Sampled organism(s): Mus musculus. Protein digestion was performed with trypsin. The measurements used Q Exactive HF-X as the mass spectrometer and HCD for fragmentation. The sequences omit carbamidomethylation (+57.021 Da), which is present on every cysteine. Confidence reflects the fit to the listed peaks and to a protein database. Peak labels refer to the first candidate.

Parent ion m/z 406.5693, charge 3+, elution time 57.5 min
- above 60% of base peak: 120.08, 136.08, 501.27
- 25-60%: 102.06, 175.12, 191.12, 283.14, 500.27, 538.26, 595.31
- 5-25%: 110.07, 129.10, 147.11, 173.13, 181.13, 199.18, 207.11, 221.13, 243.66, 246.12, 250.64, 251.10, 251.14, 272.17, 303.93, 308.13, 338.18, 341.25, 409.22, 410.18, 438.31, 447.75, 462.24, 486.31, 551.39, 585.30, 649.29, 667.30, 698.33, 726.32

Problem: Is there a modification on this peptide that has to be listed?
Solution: No modifications to list.

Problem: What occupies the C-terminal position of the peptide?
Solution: Residue: arginine (R).

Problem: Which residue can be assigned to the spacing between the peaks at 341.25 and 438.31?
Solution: Spacing 97.06 -> proline (P), residue mass 97.05.

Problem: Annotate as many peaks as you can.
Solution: 175.12 (y(1) +R), 338.18 (y(2) +Y), 409.22 (y(3) +A), 538.26 (y(4) +E), 667.30 (y(5) +E), 341.25 (b(3) +KVL), 438.31 (b(4) +P), 551.39 (b(5) +L), 649.29 (y(5)-H2O), 102.06 (imm(E)), 136.08 (imm(Y))

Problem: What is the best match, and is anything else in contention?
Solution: KVLPLEEAYR
P(correct): 0.99
Could also be: n/a